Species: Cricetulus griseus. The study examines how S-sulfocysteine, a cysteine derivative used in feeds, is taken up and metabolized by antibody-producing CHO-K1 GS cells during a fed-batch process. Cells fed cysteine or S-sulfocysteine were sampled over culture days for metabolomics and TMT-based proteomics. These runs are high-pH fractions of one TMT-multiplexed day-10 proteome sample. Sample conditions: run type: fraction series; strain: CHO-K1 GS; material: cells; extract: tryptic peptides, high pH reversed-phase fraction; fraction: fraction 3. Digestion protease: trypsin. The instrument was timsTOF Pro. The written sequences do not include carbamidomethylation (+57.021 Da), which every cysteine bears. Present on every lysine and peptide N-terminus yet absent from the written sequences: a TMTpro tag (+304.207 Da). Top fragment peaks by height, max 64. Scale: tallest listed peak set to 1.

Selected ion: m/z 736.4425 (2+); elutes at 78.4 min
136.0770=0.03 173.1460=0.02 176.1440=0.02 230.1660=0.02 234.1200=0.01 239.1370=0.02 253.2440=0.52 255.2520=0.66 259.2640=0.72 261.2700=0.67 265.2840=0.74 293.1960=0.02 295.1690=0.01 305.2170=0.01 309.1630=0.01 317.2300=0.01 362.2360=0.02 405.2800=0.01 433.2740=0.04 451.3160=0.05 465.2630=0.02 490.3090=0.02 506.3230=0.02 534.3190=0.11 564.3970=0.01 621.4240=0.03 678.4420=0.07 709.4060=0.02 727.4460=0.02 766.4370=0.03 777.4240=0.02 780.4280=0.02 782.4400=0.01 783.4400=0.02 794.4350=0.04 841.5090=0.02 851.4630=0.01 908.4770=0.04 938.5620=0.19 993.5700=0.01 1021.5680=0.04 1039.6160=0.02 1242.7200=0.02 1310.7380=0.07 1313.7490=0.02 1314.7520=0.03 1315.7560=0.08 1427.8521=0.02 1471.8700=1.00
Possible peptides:
#1 GATPYGGIK, 0.90
PTMs: only the fixed ones
Molecular formula: C55[13C]14H112N12[15N]4O18
Theoretical neutral mass: 1470.8692 Da
Error: +0.9 ppm
Share of listed intensity explained: 32%
Source protein: Acetyl-CoA acetyltransferase, mitochondrial (Acat1, G3I0C8)
Residues: 163-171
Observed mass: 1470.870 Da
Residues the ladder does not order: none
Labelled peaks: imm(Y) = 136.08 | b1 = 362.24 | a2 = 405.28 | b2 = 433.27 | y1 = 451.32 | a3 = 506.32 | b3 = 534.32 | y2 = 564.40 | y3 = 621.42 | y4 = 678.44 | parent-H2O 2+ = 727.45 | a5 = 766.44 | b5 = 794.44 | y5 = 841.51 | b6 = 851.46 | b7 = 908.48 | y6 = 938.56 | a8 = 993.57 | b8 = 1021.57 | y7 = 1039.62 | parent = 1471.87